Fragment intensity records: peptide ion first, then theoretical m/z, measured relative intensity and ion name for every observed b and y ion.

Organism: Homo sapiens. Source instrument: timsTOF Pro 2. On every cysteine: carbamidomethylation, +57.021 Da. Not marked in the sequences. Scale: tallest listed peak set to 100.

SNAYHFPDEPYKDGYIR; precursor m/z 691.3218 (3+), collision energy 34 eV
506.267:93 <y8^2>
508.288:72 <y4>
573.242:26 <b5>
676.828:100 <y11^2>
750.362:89 <y12^2>
751.410:38 <y6>
914.473:15 <y7>
932.390:58 <b8>
1011.526:53 <y8>
1061.432:28 <b9>
1352.648:38 <y11>

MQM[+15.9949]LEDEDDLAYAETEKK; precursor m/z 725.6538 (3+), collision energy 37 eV
407.142:54 <b3>
434.724:100 <y7^2>
470.243:36 <y8^2>
505.298:35 <y4>
520.226:53 <b4>
526.785:40 <y9^2>
634.341:52 <y5>
641.812:49 <y11^2>
649.268:36 <b5>
705.378:90 <y6>
763.846:48 <y13^2>
764.295:33 <b6>
828.368:60 <y14^2>
868.441:29 <y7>
884.910:75 <y15^2>
893.338:30 <b7>
939.478:53 <y8>
958.427:38 <y16^2>
1008.365:29 <b8>
1014.924:43 <b17^2>
1022.457:55 <y17^2>
1052.562:42 <y9>
1123.392:35 <b9>
1167.589:33 <y10>
1236.476:20 <b10>
1307.513:10 <b11>
1655.728:32 <y14>

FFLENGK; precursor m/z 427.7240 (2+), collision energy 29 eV
204.134:50 <y2>
295.144:39 <b2>
318.177:46 <y3>
447.220:100 <y4>
560.304:59 <y5>
707.372:73 <y6>
708.335:23 <b6>

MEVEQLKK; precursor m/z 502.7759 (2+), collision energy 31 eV
360.159:44 <b3>
388.292:34 <y3>
489.201:34 <b4>
516.350:24 <y4>
617.260:100 <b5>
645.393:34 <y5>
744.461:52 <y6>
873.504:67 <y7>

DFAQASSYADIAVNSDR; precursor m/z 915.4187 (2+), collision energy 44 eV
533.235:100 <b5>
590.289:94 <y5>
661.326:43 <y6>
774.410:79 <y7>
960.474:100 <y9>
1123.538:98 <y10>
1169.511:39 <b11>
1210.570:29 <y11>
1240.548:29 <b12>
1297.602:82 <y12>
1339.616:54 <b13>
1368.639:55 <y13>
1567.735:46 <y15>